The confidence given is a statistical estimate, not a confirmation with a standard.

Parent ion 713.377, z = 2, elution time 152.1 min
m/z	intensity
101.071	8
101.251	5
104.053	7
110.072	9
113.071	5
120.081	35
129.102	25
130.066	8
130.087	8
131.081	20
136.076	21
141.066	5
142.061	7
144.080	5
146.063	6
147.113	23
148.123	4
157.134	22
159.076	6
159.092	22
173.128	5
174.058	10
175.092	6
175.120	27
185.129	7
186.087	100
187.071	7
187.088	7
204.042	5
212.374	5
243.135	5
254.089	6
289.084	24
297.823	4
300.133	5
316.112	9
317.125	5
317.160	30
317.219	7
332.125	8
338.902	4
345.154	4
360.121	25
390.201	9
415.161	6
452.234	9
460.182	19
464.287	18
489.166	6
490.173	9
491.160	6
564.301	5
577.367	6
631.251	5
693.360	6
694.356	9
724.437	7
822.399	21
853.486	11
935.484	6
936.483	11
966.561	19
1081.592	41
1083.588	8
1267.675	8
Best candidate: [+57.0215]-TWDLEFLFGIK
Posterior probability: 75%
Neutral mass: 1424.739 Da
Interpreted peaks:
147.113 → y(1)
317.219 → y(3)
464.287 → y(4)
577.367 → y(5)
724.437 → y(6)
853.486 → y(7)
966.561 → y(8)
1081.592 → y(9)
1267.675 → y(10)
159.076 → b(1)
345.154 → b(2)
460.182 → b(3)
129.102 → y(1)-H2O
130.087 → y(1)-NH3
131.081 → a(1)
317.160 → a(2)
390.201 → LEF internal
120.081 → imm(F)
159.092 → imm(W)

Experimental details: The specimen is from Nematostella vectensis. Digestion was done with trypsin. Instrument = Q Exactive; fragmentation = HCD.